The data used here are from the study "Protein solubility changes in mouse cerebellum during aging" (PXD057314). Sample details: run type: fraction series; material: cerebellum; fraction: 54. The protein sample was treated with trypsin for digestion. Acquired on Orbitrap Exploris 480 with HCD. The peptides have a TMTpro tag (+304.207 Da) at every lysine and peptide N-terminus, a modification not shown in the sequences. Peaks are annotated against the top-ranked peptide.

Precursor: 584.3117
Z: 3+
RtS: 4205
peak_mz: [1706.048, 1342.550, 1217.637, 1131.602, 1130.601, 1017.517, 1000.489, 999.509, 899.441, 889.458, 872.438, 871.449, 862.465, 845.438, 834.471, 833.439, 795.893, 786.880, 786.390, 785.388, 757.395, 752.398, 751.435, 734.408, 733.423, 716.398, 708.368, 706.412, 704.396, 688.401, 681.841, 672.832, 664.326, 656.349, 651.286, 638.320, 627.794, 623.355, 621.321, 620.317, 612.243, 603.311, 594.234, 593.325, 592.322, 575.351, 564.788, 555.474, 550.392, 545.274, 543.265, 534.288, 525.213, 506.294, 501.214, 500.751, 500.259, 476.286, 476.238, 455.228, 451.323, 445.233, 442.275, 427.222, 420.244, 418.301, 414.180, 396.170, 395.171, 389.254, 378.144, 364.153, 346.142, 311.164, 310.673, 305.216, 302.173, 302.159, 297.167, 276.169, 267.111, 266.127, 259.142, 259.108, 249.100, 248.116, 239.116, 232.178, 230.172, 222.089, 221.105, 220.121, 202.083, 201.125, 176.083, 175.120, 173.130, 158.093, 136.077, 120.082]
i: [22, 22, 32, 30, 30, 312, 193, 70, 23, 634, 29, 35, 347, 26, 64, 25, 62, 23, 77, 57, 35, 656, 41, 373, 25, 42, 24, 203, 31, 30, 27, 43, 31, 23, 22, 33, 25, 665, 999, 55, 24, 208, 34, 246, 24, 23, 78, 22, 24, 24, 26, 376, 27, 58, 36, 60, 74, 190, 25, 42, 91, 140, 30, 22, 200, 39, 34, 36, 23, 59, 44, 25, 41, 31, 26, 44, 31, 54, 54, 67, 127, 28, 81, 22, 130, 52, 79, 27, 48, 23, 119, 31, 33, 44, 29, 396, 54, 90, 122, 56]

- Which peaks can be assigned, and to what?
  175.120 -> y1+, 276.169 -> y2+, 389.254 -> y3+, 476.286 -> y4+, 623.355 -> y5+, 752.398 -> y6+, 889.458 -> y7+, 445.233 -> y7++, 1017.517 -> y8+, 1130.601 -> y9+, 1217.637 -> y10+, 420.244 -> b1+, 534.288 -> b2+, 621.321 -> b3+, 734.408 -> b4+, 862.465 -> b5+, 564.788 -> b7++, 638.320 -> b8++, 681.841 -> b9++, 158.093 -> y1-NH3+, 259.142 -> y2-NH3+, 871.449 -> y7-H2O+, 872.438 -> y7-NH3+, 1000.489 -> y8-NH3+, 500.751 -> y8-NH3++, 603.311 -> b3-H2O+, 716.398 -> b4-H2O+, 845.438 -> b5-NH3+, 672.832 -> b9-H2O++, 506.294 -> a2+, 593.325 -> a3+, 706.412 -> a4+, 834.471 -> a5+, 173.130 -> internal SI-CO, 201.125 -> internal SI, 202.083 -> internal NS, 239.116 -> internal HE-CO, 249.100 -> internal HE-H2O, 266.127 -> internal QH, 267.111 -> internal HE, 302.173 -> internal SLT, 346.142 -> internal EFS-H2O, 364.153 -> internal EFS, 395.171 -> internal QHE, 396.170 -> internal HEF-H2O, 414.180 -> internal HEF, 501.214 -> internal HEFS, 120.082 -> F immonium, 305.216 -> tag ion, 1131.602 -> y9+ M+1

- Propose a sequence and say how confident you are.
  {"DNSIQHEFSLTR": 0.99}